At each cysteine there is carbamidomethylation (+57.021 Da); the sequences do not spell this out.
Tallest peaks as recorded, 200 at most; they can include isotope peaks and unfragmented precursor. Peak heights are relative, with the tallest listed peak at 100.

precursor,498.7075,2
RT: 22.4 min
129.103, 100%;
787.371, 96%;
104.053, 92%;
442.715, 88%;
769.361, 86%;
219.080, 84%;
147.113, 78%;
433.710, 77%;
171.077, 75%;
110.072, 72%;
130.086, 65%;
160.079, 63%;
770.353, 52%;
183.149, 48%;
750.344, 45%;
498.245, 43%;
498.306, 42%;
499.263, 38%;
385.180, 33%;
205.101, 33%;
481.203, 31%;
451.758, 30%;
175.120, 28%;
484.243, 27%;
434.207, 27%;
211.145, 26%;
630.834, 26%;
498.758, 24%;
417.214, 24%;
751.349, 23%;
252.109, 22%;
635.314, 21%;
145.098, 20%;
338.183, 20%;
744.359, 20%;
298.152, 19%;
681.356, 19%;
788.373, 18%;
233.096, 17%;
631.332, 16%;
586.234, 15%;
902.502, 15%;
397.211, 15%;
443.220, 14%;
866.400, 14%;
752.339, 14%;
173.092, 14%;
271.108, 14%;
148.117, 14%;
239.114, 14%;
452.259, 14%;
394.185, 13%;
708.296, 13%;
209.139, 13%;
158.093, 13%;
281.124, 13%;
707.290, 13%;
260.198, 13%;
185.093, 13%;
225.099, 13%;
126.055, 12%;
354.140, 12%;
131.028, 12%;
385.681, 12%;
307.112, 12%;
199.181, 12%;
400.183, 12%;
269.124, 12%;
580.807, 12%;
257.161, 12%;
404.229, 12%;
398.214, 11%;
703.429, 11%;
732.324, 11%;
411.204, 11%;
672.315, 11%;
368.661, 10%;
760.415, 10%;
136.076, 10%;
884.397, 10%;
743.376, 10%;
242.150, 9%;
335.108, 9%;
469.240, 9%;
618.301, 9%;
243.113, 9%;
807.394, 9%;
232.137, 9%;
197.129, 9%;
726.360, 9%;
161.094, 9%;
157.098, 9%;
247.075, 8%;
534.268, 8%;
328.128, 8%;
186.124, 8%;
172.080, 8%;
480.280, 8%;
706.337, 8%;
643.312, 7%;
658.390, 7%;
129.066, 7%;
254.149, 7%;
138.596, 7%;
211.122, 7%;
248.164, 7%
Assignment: DMDTHSYK
Reliability: very high
Explained intensity: 27% | Bond coverage: 5 of 7 | Measured neutral mass: 995.400 Da | Order not fixed by the main ion series: D1-M2, S6-Y7
Peaks accounted for:
* 129.10 = y1-H2O
* 104.05 = imm M
* 219.08 = a2
* 147.11 = y1
* 110.07 = imm H
* 130.09 = y1-NH3
* 750.34 = y6
* 751.35 = y6 M+1
* 635.31 = y5
* 397.21 = y3
* 148.12 = y1 M+1
* 354.14 = internal DTH
* 732.32 = y6-H2O
* 136.08 = imm Y
* 247.08 = b2
* 534.27 = y4

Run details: Organism: Bombyx mori. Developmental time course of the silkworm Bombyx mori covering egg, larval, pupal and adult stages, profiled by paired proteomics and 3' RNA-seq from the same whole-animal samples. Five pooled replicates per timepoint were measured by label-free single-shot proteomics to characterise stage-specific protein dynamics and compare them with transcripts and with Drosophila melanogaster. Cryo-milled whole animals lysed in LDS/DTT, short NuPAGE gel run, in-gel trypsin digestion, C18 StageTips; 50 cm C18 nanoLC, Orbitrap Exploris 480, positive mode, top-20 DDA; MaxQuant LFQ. Experimental condition: material: whole animal; time: egg, freshly laid (white); stage: egg. The peptides result from digestion with trypsin. Spectra from Orbitrap Exploris 480, fragmentation method HCD.